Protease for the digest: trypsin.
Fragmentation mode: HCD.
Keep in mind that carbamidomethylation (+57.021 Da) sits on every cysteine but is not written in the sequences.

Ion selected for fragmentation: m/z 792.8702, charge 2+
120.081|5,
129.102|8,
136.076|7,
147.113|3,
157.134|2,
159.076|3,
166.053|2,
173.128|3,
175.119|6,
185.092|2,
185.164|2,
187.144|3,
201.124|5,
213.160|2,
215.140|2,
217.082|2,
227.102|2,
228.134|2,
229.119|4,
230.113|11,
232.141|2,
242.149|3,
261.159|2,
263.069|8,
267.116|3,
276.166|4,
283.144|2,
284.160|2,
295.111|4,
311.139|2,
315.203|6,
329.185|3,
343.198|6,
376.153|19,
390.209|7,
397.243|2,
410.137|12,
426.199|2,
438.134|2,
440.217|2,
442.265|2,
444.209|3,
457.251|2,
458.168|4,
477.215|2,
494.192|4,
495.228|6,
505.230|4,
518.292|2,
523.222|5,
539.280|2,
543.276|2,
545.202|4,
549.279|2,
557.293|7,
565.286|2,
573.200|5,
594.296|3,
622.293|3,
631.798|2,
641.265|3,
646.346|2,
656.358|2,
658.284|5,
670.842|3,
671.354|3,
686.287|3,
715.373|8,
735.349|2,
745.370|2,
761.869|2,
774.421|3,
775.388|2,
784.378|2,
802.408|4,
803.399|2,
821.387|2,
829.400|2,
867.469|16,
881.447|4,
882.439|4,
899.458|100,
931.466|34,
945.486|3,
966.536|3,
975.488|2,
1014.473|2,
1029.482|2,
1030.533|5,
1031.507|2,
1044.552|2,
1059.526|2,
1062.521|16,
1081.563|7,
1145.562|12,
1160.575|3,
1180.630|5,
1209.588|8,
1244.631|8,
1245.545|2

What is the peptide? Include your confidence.
1. IDM(+15.99)FYPSPLDNTR: 99%

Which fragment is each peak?
- y1+, 175.119
- y2+, 276.166
- y3+, 390.209
- y6+, 715.373
- y7+, 802.408
- y8+, 899.458
- y9+, 1062.521
- y10+, 1209.588
- b2+, 229.119
- b3+, 376.153
- b4+, 523.222
- b5+, 686.287
- y8-H2O+, 881.447
- y8-NH3+, 882.439
- a2+, 201.124
- a4+, 495.228
- PS internal, 185.092
- DM(+15.99) internal, 263.069
- M(+15.99)F-CO internal, 267.116
- FY-CO internal, 283.144
- M(+15.99)F internal, 295.111
- FY internal, 311.139
- DM(+15.99)F internal, 410.137
- PLDN internal, 440.217
- LDNT internal, 444.209
- DM(+15.99)FY internal, 573.200
- immonium F, 120.081
- immonium Y, 136.076

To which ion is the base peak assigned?
m/z 899.458 is labelled y8+, which refers to the last 8 residues (PSPLDNTR), charge 1+.

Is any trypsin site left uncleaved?
No.

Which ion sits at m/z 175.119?
m/z 175.119 is labelled y1+, which refers to the last residue (R), charge 1+.

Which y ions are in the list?
y1, y2, y3, y6, y7, y8, y9 and y10.